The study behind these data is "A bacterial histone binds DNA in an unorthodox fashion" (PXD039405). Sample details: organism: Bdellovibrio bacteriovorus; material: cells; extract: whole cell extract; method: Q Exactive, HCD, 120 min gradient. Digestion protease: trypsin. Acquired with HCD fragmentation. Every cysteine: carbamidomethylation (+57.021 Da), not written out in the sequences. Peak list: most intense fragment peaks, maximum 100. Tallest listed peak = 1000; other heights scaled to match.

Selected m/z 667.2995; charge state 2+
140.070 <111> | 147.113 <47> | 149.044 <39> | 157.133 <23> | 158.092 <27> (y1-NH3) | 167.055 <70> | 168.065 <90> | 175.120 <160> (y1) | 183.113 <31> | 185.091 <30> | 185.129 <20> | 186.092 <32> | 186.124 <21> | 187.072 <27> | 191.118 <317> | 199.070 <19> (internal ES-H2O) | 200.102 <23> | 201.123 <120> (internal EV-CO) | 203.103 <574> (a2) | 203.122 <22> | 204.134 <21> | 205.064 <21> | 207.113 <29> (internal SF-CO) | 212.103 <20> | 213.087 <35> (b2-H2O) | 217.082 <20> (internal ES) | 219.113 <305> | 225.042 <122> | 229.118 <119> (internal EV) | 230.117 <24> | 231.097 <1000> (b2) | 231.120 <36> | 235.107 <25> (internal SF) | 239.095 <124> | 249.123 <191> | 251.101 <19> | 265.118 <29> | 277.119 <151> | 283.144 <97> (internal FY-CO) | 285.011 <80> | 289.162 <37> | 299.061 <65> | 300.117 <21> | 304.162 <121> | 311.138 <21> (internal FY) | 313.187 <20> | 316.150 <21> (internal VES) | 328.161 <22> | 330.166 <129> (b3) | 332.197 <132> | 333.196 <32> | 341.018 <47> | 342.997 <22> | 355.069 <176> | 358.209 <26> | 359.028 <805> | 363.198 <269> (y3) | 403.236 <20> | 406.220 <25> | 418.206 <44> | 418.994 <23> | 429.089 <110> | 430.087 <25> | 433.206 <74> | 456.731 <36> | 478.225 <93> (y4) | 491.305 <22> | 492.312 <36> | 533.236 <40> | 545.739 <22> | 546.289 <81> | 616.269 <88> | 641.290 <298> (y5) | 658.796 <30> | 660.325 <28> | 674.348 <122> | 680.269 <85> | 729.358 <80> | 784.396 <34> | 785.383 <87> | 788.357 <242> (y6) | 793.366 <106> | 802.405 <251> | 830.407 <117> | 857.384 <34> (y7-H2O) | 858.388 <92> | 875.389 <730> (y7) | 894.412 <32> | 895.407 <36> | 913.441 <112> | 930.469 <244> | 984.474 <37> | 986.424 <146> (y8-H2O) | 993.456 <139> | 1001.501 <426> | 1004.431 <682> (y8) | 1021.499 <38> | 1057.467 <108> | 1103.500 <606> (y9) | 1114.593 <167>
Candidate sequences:
* TEVESFYDSTR - confident, 99%
Mods: none; Theoretical neutral mass: 1332.5834 Da; Error: +0.8 ppm; Matched intensity: 45%; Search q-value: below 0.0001; Source protein: Flagellar protein FliL (B9G79_14490, A0A1Z3NDK7); Precursor neutral mass: 1332.584 Da